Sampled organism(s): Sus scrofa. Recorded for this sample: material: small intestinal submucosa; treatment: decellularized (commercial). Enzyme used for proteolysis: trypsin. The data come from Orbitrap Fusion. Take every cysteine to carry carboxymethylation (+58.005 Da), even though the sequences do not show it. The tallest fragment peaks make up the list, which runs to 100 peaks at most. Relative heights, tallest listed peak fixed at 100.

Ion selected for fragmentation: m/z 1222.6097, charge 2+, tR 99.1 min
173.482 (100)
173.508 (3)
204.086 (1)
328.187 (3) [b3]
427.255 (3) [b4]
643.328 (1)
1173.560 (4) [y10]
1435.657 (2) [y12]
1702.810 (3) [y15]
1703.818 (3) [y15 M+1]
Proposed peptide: EVVVVDTPGIFDPEVQEEDTVK [0.60]; or something else [0.40]